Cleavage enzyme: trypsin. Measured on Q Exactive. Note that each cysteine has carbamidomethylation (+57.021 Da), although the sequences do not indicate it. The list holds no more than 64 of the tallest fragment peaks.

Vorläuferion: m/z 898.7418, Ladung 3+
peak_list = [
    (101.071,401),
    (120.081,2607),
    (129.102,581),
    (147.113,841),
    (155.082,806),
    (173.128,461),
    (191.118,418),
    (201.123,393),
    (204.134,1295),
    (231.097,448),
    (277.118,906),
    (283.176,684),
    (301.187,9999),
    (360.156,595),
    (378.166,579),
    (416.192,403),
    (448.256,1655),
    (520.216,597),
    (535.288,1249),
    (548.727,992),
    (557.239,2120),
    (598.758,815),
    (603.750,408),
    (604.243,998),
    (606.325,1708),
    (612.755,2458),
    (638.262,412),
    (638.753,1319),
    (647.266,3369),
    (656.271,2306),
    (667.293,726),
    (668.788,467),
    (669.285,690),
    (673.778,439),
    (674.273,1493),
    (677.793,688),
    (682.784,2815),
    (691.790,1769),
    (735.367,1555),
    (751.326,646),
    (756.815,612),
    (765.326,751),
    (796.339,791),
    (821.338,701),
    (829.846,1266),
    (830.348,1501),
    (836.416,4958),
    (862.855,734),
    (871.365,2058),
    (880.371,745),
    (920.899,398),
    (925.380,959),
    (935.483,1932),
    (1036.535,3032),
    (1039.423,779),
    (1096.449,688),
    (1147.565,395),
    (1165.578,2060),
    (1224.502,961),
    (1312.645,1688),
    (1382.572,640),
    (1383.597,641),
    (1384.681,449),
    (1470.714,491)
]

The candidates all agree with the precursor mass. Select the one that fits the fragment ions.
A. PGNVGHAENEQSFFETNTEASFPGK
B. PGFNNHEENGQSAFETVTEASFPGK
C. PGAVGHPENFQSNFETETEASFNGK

Answer: B

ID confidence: 99%
Annotation:
- y1, 147.113
- y2, 204.134
- y3, 301.187
- y4, 448.256
- y5, 535.288
- y6, 606.325
- y7, 735.367
- y8, 836.416
- y9, 935.483
- y10, 1036.535
- y11, 1165.578
- y12, 1312.645
- y14, 1470.714
- b2, 155.082
- b4, 416.192
- b6, 667.293
- b7, 796.339
- b8, 925.380
- b9, 1039.423
- b9(2+), 520.216
- b10, 1096.449
- b10(2+), 548.727
- b11, 1224.502
- b11(2+), 612.755
- b12(2+), 656.271
- b13, 1382.572
- b13(2+), 691.790
- b14(2+), 765.326
- b15(2+), 829.846
- b16(2+), 880.371
- y1-H2O, 129.102
- y3-H2O, 283.176
- y11-H2O, 1147.565
- b11-H2O(2+), 603.750
- b11-NH3(2+), 604.243
- b12-H2O(2+), 647.266
- b13-H2O(2+), 682.784
- b14-NH3(2+), 756.815
- b15-NH3(2+), 821.338
- b16-H2O(2+), 871.365
- b17-H2O(2+), 920.899
- int. TV-CO, 173.128
- int. TV, 201.123
- int. ET, 231.097
- int. FE, 277.118
- int. FET-H2O, 360.156
- int. FET, 378.166
- Q immonium, 101.071
- F immonium, 120.081
- b15(2+) 13C, 830.348